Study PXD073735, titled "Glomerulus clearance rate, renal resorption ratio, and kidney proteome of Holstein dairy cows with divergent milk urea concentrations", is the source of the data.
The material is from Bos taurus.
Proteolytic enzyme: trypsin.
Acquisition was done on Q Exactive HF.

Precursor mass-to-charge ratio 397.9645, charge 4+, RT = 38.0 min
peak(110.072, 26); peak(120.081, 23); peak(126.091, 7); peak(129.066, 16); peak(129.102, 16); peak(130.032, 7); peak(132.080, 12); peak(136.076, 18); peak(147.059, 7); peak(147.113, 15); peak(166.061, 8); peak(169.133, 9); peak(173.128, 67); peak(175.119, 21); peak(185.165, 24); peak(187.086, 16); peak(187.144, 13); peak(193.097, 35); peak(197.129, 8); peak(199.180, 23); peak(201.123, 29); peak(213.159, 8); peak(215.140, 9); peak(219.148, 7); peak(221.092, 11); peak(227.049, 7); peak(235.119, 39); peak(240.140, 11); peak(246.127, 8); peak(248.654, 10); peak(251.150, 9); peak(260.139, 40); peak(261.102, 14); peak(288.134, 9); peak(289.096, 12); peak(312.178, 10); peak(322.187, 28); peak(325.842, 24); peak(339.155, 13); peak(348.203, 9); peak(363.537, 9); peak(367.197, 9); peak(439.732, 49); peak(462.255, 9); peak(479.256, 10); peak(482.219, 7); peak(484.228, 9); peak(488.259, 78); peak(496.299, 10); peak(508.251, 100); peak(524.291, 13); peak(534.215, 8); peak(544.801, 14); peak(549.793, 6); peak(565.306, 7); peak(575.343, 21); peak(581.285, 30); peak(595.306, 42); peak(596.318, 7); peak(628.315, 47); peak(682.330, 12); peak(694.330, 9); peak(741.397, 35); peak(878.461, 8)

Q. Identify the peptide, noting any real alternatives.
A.
  NC[Propionamide]VILPHIGSATHR	secure, 99%

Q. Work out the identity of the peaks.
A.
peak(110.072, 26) imm. H; peak(120.081, 23) n/a; peak(126.091, 7) n/a; peak(129.066, 16) n/a; peak(129.102, 16) n/a; peak(130.032, 7) n/a; peak(132.080, 12) n/a; peak(136.076, 18) n/a; peak(147.059, 7) n/a; peak(147.113, 15) n/a; peak(166.061, 8) n/a; peak(169.133, 9) n/a; peak(173.128, 67) n/a; peak(175.119, 21) y1; peak(185.165, 24) n/a; peak(187.086, 16) n/a; peak(187.144, 13) n/a; peak(193.097, 35) n/a; peak(197.129, 8) n/a; peak(199.180, 23) n/a; peak(201.123, 29) n/a; peak(213.159, 8) n/a; peak(215.140, 9) n/a; peak(219.148, 7) n/a; peak(221.092, 11) n/a; peak(227.049, 7) n/a; peak(235.119, 39) n/a; peak(240.140, 11) n/a; peak(246.127, 8) n/a; peak(248.654, 10) n/a; peak(251.150, 9) n/a; peak(260.139, 40) n/a; peak(261.102, 14) a2; peak(288.134, 9) n/a; peak(289.096, 12) b2; peak(312.178, 10) y2; peak(322.187, 28) n/a; peak(325.842, 24) y9+++; peak(339.155, 13) n/a; peak(348.203, 9) internal-LPH; peak(363.537, 9) y10+++; peak(367.197, 9) n/a; peak(439.732, 49) y8++; peak(462.255, 9) n/a; peak(479.256, 10) y9-H2O++; peak(482.219, 7) n/a; peak(484.228, 9) n/a; peak(488.259, 78) y9++; peak(496.299, 10) n/a; peak(508.251, 100) n/a; peak(524.291, 13) n/a; peak(534.215, 8) n/a; peak(544.801, 14) y10++; peak(549.793, 6) n/a; peak(565.306, 7) n/a; peak(575.343, 21) n/a; peak(581.285, 30) n/a; peak(595.306, 42) n/a; peak(596.318, 7) b5-H2O; peak(628.315, 47) y6; peak(682.330, 12) n/a; peak(694.330, 9) n/a; peak(741.397, 35) y7; peak(878.461, 8) y8

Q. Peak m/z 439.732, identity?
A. m/z 439.732 is labelled y8++, which refers to the last 8 residues (HIGSATHR), charge 2+.